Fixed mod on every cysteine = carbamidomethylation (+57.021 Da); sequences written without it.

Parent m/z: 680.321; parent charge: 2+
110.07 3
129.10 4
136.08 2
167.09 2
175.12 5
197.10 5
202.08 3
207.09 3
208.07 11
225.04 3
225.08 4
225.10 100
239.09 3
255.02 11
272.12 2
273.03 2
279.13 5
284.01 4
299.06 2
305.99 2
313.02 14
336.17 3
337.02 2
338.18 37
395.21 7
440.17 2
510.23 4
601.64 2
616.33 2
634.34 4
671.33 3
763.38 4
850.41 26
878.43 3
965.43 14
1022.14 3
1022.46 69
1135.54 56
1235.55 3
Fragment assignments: 175.12: y1 | 634.34: y5 | 763.38: y6 | 850.41: y7 | 965.43: y8 | 1022.46: y9 | 1135.54: y10 | 225.10: b2 | 338.18: b3 | 395.21: b4 | 510.23: b5 | 616.33: y5-H2O | 207.09: b2-H2O | 197.10: a2 | 110.07: immonium H
Best candidate: SHIGN(deam)SEMSLQR
Match confidence: 99%
Matched intensity: 78%; Protein: Kinesin-like protein KIF2B (KIF2B, Q8N4N8); Location: 567-578; Species: Homo sapiens; Measured neutral mass: 1358.627 Da; Residues whose order the peaks leave open: S1-H2, M8-Q11

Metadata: Sample organism: Homo sapiens. Digestion: trypsin. Fragmentation mode: HCD.